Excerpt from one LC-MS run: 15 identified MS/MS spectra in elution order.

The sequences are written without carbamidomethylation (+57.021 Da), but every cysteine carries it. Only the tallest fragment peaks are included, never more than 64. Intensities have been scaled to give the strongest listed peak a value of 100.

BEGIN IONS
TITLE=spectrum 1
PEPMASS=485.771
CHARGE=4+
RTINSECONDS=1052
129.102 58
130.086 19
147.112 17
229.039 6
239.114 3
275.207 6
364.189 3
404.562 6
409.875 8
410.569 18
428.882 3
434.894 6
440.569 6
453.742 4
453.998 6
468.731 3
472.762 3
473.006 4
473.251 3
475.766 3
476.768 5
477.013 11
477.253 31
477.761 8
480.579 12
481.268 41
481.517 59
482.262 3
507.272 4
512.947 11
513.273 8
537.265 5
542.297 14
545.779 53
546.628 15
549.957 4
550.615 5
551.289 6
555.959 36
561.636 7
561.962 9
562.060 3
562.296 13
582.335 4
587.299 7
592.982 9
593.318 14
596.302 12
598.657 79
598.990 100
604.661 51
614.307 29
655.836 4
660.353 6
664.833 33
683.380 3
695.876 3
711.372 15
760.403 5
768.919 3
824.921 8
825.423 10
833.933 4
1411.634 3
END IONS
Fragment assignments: 129.102 (y1-H2O) | 130.086 (y1-NH3) | 147.112 (y1) | 275.207 (y2) | 410.569 (y10(3+)) | 481.268 (prec-H2O(4+)) | 481.517 (prec-NH3(4+)) | 512.947 (b13(3+)) | 555.959 (b14(3+)) | 582.335 (b5) | 587.299 (y5-NH3) | 598.657 (b15(3+)) | 598.990 (b15(3+) iso1) | 604.661 (y15(3+)) | 683.380 (a6) | 695.876 (b12-NH3(2+)) | 711.372 (b6) | 760.403 (b13-NH3(2+)) | 768.919 (b13(2+)) | 824.921 (b14-NH3(2+)) | 825.423 (b14-NH3(2+) iso1)
Likeliest peptide: KPRAEEERRIAAEEKK
Est. probability: 90%
Runners-up: -
Formula: C81H142N28O27; Bond coverage: 6 of 15; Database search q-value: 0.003; Organism: Homo sapiens

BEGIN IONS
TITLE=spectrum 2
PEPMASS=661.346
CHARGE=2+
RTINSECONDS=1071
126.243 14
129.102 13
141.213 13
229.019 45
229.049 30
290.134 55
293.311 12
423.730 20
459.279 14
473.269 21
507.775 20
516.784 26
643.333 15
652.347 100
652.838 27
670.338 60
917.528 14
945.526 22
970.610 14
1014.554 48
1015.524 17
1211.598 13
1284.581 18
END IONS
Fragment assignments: 290.134 (y3) | 423.730 (b7(2+)) | 473.269 (b8(2+)) | 507.775 (b9-H2O(2+)) | 516.784 (b9(2+)) | 652.347 (b5) | 652.838 (prec-NH3(2+)) | 670.338 (y7) | 917.528 (a8) | 945.526 (b8) | 1014.554 (b9-H2O) | 1015.524 (b9-NH3)
Likeliest peptide: KTERHPPVSPSS
Est. probability: 90%
Runners-up: -
Formula: C56H92N18O19; Bond coverage: 4 of 11; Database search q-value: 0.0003; Organism: Homo sapiens

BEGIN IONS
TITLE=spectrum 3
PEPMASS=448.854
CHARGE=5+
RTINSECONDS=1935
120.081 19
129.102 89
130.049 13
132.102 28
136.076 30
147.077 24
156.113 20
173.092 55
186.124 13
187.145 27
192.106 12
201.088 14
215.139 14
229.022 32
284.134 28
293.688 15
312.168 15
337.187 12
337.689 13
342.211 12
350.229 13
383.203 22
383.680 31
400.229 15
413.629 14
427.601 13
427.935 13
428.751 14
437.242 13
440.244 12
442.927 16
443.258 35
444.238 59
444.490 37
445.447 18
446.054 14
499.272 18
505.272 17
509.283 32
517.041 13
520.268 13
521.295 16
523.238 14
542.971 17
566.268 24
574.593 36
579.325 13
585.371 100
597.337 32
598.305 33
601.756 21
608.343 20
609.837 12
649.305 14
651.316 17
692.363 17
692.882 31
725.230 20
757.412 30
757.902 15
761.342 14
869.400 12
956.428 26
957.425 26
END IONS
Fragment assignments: 132.102 (y1) | 192.106 (b3-NH3(2+)) | 383.203 (b3-NH3) | 400.229 (b3) | 428.751 (b7(2+)) | 445.447 (prec-NH3(5+)) | 499.272 (b9-NH3(2+)) | 505.272 (y13(3+)) | 542.971 (y14(3+)) | 585.371 (y5) | 597.337 (b5-NH3) | 692.882 (y12(2+)) | 757.412 (y13(2+))
Likeliest peptide: KRDITLEASRENNKPRTVL
Est. probability: 90%
Runners-up: -
Formula: C94H166N32O31; Bond coverage: 6 of 18; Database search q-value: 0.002; Organism: Homo sapiens

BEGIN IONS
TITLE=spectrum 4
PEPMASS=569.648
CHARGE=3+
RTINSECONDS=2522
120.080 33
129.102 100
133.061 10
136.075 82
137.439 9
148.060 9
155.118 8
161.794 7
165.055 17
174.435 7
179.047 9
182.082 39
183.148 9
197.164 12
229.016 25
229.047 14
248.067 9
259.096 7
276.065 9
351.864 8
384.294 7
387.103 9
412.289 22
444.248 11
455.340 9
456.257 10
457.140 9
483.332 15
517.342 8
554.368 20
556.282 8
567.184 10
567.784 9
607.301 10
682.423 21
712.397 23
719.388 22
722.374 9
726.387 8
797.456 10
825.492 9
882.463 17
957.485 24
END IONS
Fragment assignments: 136.075 (imm. Y) | 148.060 (y1) | 384.294 (a4) | 412.289 (b4) | 444.248 (int. SDKI) | 517.342 (y4) | 712.397 (b7) | 719.388 (y6) | 825.492 (b8) | 882.463 (y7)
Likeliest peptide: KLVAEGNLYSDKIKE
Est. probability: 90%
Runners-up: -
Formula: C76H127N19O25; Bond coverage: 6 of 14; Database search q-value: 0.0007; Organism: Homo sapiens

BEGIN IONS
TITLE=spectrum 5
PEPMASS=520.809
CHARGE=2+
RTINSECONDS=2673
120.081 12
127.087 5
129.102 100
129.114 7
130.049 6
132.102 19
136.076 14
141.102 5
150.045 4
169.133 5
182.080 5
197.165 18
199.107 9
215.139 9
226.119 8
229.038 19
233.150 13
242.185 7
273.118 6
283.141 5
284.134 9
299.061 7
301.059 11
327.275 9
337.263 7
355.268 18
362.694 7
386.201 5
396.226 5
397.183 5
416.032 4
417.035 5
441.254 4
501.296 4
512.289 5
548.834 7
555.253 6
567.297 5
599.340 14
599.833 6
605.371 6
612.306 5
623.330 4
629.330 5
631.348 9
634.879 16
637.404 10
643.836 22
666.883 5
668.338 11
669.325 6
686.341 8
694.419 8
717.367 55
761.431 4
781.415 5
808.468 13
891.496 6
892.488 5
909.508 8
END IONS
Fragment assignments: 132.102 (y1) | 215.139 (y2-H2O) | 233.150 (y2) | 242.185 (b2) | 273.118 (int. GNT) | 283.141 (int. GPQ) | 327.275 (a3) | 337.263 (b3-H2O) | 355.268 (b3) | 386.201 (y4-H2O) | 396.226 (b8-NH3(2+)) | 397.183 (int. PQGN) | 512.289 (prec-NH3(2+)) | 612.306 (y6-NH3) | 629.330 (y6) | 637.404 (b6) | 668.338 (y7-H2O) | 669.325 (y7-NH3) | 686.341 (y7) | 694.419 (b7) | 781.415 (y8-H2O) | 808.468 (b8) | 891.496 (b9-H2O) | 892.488 (b9-NH3) | 909.508 (b9)
Likeliest peptide: KILGPQGNTI
Est. probability: 99%
Runners-up: -
Formula: C46H81N13O14; Bond coverage: 7 of 9; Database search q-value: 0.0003; Organism: Homo sapiens

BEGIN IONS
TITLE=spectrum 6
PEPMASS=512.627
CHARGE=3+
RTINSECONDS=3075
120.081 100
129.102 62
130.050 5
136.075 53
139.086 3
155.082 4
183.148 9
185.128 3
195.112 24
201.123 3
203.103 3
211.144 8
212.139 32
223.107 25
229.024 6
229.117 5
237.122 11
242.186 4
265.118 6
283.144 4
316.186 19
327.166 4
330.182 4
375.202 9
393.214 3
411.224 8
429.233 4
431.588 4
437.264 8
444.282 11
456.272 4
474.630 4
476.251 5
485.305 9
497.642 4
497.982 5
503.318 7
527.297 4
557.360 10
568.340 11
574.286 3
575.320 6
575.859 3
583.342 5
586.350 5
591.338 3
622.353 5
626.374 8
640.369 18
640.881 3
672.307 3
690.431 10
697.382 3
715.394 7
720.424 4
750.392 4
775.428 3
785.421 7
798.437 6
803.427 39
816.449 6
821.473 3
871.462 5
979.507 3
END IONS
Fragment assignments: 136.075 (imm. Y) | 201.123 (y2-H2O) | 242.186 (b2) | 316.186 (y3) | 444.282 (y4) | 485.305 (b5) | 557.360 (y5) | 568.340 (b6-H2O) | 586.350 (b6) | 697.382 (b7-H2O) | 715.394 (b7) | 720.424 (y6) | 798.437 (b8-H2O) | 816.449 (b8) | 821.473 (y7) | 979.507 (b9)
Likeliest peptide: KLATATETYIKPIS
Est. probability: 99%
Runners-up: -
Formula: C70H118N16O22; Bond coverage: 8 of 13; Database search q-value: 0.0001; Organism: Homo sapiens

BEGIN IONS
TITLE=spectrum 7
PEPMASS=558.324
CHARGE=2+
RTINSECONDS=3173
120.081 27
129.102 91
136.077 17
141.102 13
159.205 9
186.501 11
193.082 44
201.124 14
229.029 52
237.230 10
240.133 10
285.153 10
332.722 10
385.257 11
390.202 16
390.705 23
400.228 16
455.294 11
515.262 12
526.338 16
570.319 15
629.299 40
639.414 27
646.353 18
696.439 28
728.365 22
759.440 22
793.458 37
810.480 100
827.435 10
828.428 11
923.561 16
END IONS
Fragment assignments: 193.082 (y2) | 285.153 (int. LGN) | 455.294 (b4) | 526.338 (b5) | 639.414 (b6) | 696.439 (b7) | 793.458 (b8-NH3) | 810.480 (b8) | 923.561 (b9)
Likeliest peptide: KVQVALGNISS
Est. probability: 99%
Runners-up: -
Formula: C48H86N14O16; Bond coverage: 6 of 10; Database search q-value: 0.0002; Organism: Homo sapiens
Further peaks fit a co-eluting peptide: KHWPFM(ox)VVNDAGRP, 3+, precursor 557.28. Ions: 400.228 (y4) | 629.299 (y6) | 728.365 (y7) | 827.435 (y8)

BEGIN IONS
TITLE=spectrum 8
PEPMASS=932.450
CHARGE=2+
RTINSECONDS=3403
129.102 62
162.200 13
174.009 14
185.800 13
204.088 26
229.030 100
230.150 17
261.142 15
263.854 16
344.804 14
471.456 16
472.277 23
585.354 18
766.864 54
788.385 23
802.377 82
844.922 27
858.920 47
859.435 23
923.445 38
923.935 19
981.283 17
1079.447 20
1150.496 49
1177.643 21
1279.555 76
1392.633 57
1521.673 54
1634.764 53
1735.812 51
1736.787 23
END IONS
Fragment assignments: 230.150 (b2) | 261.142 (y2) | 472.277 (b4) | 585.354 (b5) | 766.864 (b13(2+)) | 802.377 (b14(2+)) | 858.920 (b15(2+)) | 923.445 (prec-H2O(2+)) | 923.935 (prec-NH3(2+)) | 1079.447 (y9) | 1150.496 (y10) | 1279.555 (y11) | 1392.633 (y12) | 1521.673 (y13) | 1634.764 (y14) | 1735.812 (y15)
Likeliest peptide: KTLEIEACRGMNEALE
Est. probability: 99%
Runners-up: -
Formula: C76H130N22O28S2; Bond coverage: 10 of 15; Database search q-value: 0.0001; Organism: Homo sapiens

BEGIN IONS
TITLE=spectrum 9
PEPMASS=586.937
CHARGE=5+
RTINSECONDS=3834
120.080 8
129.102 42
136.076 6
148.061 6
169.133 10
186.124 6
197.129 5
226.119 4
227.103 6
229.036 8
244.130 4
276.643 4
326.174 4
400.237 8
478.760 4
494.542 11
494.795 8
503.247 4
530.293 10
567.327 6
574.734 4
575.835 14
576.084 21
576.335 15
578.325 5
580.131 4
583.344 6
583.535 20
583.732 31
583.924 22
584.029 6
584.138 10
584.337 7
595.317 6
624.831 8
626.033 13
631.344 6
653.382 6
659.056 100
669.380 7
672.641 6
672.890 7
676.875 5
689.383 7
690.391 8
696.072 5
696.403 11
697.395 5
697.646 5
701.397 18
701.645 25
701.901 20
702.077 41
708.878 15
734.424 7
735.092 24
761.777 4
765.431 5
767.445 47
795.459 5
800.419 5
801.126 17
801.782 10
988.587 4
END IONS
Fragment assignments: 226.119 (b2-H2O) | 227.103 (b2-NH3) | 244.130 (b2) | 326.174 (int. PVE) | 478.760 (b9(2+)) | 530.293 (b5) | 583.344 (prec-H2O(5+)) | 583.535 (prec-NH3(5+)) | 583.732 (prec-NH3(5+) iso1) | 631.344 (b6) | 659.056 (y17(3+)) | 689.383 (y6) | 702.077 (y18(3+)) | 735.092 (y19(3+)) | 767.445 (y20(3+)) | 801.126 (y21(3+))
Likeliest peptide: KDTGKTPVEPEVAIHRIRITLTSRNV
Est. probability: 90%
Runners-up: -
Formula: C127H220N40O39; Bond coverage: 7 of 25; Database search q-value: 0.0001; Organism: Homo sapiens

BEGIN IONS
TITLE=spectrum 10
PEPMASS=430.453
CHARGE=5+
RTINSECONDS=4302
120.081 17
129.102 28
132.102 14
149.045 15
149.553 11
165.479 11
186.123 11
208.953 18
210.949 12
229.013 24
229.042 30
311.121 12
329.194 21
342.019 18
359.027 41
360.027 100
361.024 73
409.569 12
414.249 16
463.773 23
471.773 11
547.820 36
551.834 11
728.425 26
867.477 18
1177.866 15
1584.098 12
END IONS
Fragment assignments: 120.081 (imm. F) | 329.194 (y5(2+)) | 414.249 (y7(2+)) | 463.773 (b9(2+)) | 547.820 (b11(2+)) | 728.425 (y6)
Likeliest peptide: KVLDAVRGSPAINVAVHVFR
Est. probability: 90%
Runners-up: -
Formula: C97H162N30O25; Bond coverage: 5 of 19; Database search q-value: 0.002; Organism: Homo sapiens

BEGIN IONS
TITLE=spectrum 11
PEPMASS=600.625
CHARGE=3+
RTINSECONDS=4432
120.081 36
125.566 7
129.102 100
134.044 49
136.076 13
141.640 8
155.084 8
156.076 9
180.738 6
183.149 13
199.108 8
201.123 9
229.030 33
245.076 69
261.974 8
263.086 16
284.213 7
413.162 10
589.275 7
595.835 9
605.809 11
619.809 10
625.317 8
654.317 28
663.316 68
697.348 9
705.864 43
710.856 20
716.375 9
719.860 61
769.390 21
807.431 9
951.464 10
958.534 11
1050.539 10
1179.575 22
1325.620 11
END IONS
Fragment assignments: 120.081 (imm. F) | 134.044 (y1) | 201.123 (int. SI) | 245.076 (y2-H2O) | 263.086 (y2) | 619.809 (b11(2+)) | 654.317 (b12-H2O(2+)) | 663.316 (b12(2+)) | 710.856 (b13-H2O(2+)) | 719.860 (b13(2+)) | 769.390 (b14(2+)) | 1325.620 (b12)
Likeliest peptide: KMVEGFFDRGASIVED
Est. probability: 90%
Runners-up: -
Formula: C79H122N20O26S; Bond coverage: 5 of 15; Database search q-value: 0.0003

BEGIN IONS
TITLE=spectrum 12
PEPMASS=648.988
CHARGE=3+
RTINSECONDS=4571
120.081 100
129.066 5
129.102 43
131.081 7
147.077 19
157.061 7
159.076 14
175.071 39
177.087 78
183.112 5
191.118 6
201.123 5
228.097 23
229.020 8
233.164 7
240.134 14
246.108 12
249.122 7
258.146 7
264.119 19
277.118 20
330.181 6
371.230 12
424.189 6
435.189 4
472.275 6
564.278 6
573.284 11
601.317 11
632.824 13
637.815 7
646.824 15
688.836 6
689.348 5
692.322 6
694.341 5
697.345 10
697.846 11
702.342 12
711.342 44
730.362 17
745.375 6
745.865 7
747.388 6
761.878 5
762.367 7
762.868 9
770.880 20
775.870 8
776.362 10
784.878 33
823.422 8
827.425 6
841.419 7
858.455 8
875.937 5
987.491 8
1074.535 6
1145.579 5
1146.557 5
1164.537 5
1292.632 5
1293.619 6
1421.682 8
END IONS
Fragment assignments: 120.081 (imm. F) | 147.077 (int. SS-CO) | 157.061 (int. SS-H2O) | 159.076 (y2-H2O) | 175.071 (int. SS) | 177.087 (y2) | 183.112 (int. LS-H2O) | 201.123 (int. LS) | 240.134 (b2-H2O) | 246.108 (y3-H2O) | 249.122 (int. FE-CO) | 258.146 (b2) | 264.119 (y3) | 277.118 (int. FE) | 371.230 (b3) | 424.189 (int. FEF) | 435.189 (int. ESAF) | 472.275 (b4) | 564.278 (b10-H2O(2+)) | 573.284 (b10(2+)) | 601.317 (b5) | 637.815 (b11-H2O(2+)) | 646.824 (b11(2+)) | 702.342 (b12-H2O(2+)) | 711.342 (b12(2+)) | 730.362 (b6) | 775.870 (b13-H2O(2+)) | 776.362 (b13-NH3(2+)) | 784.878 (b13(2+)) | 841.419 (b14(2+)) | 858.455 (b7) | 875.937 (b15-H2O(2+)) | 987.491 (b8) | 1074.535 (b9) | 1145.579 (b10) | 1292.632 (b11) | 1421.682 (b12)
Likeliest peptide: KELTEEKESAFEFLSSA
Est. probability: 99%
Runners-up: -
Formula: C86H133N19O32; Bond coverage: 14 of 16; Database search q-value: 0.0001; Organism: Homo sapiens

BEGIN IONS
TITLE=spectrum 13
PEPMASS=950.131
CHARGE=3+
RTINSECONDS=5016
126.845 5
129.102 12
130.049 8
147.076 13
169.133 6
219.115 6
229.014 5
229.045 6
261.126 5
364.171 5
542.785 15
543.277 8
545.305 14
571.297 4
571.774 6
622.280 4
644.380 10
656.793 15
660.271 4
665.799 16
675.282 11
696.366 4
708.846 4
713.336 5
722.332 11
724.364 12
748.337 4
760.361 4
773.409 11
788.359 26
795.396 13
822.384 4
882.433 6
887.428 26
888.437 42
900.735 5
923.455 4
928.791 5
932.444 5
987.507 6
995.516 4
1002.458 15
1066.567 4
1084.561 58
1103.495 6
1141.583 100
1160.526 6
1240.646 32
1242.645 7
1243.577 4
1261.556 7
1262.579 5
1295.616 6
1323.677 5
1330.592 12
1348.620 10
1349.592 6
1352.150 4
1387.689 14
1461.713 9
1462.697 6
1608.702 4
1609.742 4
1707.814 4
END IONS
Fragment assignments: 130.049 (y1-NH3) | 147.076 (y1) | 261.126 (int. LM(ox)) | 542.785 (y9(2+)) | 545.305 (y4) | 571.297 (y10(2+)) | 622.280 (b12-H2O(2+)) | 644.380 (y5) | 665.799 (b13-H2O(2+)) | 675.282 (b6) | 696.366 (int. PVDEVR) | 722.332 (b14-H2O(2+)) | 760.361 (a7) | 773.409 (y6) | 788.359 (b7) | 887.428 (b8) | 888.437 (y7) | 928.791 (prec-CH4SO(3+)) | 987.507 (y8) | 1002.458 (b9) | 1066.567 (y9-H2O) | 1084.561 (y9) | 1103.495 (b10) | 1141.583 (y10) | 1160.526 (b11) | 1240.646 (y11) | 1243.577 (b12-H2O) | 1261.556 (b12) | 1330.592 (b13-H2O) | 1348.620 (b13) | 1352.150 (y25-NH3(2+)) | 1387.689 (y12) | 1461.713 (b14) | 1608.702 (b15) | 1707.814 (b16)
Likeliest peptide: KEGCEAIVDTGTSLM(ox)VGPVDEVRELQ
Est. probability: 99%
Runners-up: -
Formula: C118H198N32O45S2; Bond coverage: 18 of 25; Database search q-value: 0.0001; Organism: Homo sapiens

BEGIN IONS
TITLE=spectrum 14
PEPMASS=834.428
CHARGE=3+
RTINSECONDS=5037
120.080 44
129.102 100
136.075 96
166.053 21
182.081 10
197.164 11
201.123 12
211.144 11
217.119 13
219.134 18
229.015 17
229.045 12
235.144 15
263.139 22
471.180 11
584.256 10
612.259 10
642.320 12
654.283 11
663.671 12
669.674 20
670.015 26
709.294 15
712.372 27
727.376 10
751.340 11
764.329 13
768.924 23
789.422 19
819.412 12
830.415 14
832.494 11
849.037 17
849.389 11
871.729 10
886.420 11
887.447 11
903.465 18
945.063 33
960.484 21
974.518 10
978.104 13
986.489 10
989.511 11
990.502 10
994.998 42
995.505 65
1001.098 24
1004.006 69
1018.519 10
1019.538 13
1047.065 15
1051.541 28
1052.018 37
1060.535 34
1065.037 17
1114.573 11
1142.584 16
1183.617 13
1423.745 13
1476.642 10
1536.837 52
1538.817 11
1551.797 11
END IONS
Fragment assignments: 120.080 (imm. F) | 136.075 (imm. Y) | 201.123 (y2-H2O) | 211.144 (int. IP) | 219.134 (y2) | 235.144 (int. YV-CO) | 263.139 (int. YV) | 471.180 (int. PGDNS) | 712.372 (b15(2+)) | 768.924 (b16(2+)) | 903.465 (b19(2+)) | 960.484 (b20(2+)) | 994.998 (b21-H2O(2+)) | 995.505 (b21-NH3(2+)) | 1004.006 (b21(2+)) | 1051.541 (b22-H2O(2+)) | 1052.018 (b22-NH3(2+)) | 1060.535 (b22(2+)) | 1065.037 (y21-NH3(2+)) | 1423.745 (b15) | 1536.837 (b16)
Likeliest peptide: KGLGFSIAGGVGNQHIPGDNSIYVT
Est. probability: 90%
Runners-up: -
Formula: C111H173N31O35; Bond coverage: 7 of 24; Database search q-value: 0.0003

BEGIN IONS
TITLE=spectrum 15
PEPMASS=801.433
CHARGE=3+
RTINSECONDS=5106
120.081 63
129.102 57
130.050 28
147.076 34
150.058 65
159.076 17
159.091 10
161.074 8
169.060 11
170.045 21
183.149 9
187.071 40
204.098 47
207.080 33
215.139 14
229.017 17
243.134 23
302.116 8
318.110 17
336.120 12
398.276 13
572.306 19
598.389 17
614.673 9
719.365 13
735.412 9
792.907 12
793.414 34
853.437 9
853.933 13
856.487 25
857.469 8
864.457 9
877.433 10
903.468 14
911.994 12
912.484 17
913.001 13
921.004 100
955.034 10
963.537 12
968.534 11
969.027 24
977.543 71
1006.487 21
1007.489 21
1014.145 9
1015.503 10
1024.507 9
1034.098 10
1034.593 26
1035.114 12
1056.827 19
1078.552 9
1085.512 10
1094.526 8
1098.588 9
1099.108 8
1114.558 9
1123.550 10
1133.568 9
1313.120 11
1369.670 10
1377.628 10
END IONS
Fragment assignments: 150.058 (y1) | 207.080 (y2) | 318.110 (y3-H2O) | 336.120 (y3) | 398.276 (b4) | 598.389 (b6) | 735.412 (b14(2+)) | 856.487 (b16(2+)) | 911.994 (b17-H2O(2+)) | 912.484 (b17-NH3(2+)) | 921.004 (b17(2+)) | 968.534 (b18-H2O(2+)) | 969.027 (b18-NH3(2+)) | 977.543 (b18(2+)) | 1034.098 (b19(2+)) | 1098.588 (b20(2+))
Likeliest peptide: KGVITVKDGKTLNDELEIIEGM
Est. probability: 90%
Runners-up: -
Formula: C104H180N26O36S; Bond coverage: 9 of 21; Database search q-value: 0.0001; Organism: Homo sapiens

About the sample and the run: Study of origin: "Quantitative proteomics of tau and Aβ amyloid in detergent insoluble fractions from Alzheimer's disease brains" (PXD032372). The sample is from Homo sapiens. Sample conditions: material: frontal cortex; clinical group: Alzheimer's disease. For digestion, Lys-N was used. Instrument: Orbitrap Eclipse; fragmentation: HCD.